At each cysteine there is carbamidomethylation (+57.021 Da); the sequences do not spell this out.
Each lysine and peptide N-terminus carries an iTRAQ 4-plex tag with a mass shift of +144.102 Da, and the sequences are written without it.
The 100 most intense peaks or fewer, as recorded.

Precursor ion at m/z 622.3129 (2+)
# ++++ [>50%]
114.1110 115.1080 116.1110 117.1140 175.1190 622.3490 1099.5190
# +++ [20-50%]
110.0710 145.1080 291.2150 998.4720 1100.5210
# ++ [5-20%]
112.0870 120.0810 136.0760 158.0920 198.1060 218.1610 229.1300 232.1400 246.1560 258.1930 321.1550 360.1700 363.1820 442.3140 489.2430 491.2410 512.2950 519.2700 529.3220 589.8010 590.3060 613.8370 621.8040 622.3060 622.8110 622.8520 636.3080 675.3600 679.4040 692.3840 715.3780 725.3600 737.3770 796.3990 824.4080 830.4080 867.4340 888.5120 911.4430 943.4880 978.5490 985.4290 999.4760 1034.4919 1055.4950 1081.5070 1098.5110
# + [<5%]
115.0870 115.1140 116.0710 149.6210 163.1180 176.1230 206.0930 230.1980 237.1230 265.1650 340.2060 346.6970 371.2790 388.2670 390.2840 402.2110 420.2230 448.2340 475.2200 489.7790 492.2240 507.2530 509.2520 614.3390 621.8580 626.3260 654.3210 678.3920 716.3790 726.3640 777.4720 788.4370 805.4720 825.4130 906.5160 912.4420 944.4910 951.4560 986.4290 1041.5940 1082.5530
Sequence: TSSSFAAAMAR
Estimated probability: 99%
Monoisotopic mass: 1242.6149 Da
Error: -2.9 ppm
Bonds covered: 10 of 10
Source protein: Multifunctional protein CAD (Cad, B2RQC6)
Neutral mass: 1242.611 Da
Marked peaks: Imm-R-NH3 112.0870, reporter ion 114.1110, reporter ion 115.1080, reporter ion 115.1140, reporter ion 116.1110, reporter ion 117.1140, Imm-F 120.0810, cleaved tag 145.1080, y1-NH3 158.0920, y1 175.1190, y1 isotope 176.1230, a1 218.1610, y2-NH3 229.1300, b1 246.1560, y3-NH3 360.1700, b3-H2O 402.2110, b3 420.2230, y4 448.2340, b4-H2O 489.2430, b4 507.2530, y5 519.2700, y6 590.3060, a5 626.3260, b5-H2O 636.3080, b5 654.3210, b6 725.3600, b6 isotope 726.3640, y7 737.3770, b7 796.3990, y8 824.4080, y8 isotope 825.4130, b8 867.4340, y9 911.4430, y9 isotope 912.4420, b9 998.4720, b9 isotope 999.4760

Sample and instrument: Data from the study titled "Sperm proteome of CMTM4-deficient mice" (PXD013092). The biological source of the sample is Mus musculus. Sample details: material: sperm; itraq mix: Cmtm4 knockout and wild type. The proteins underwent trypsin digestion. Instrument: Q Exactive.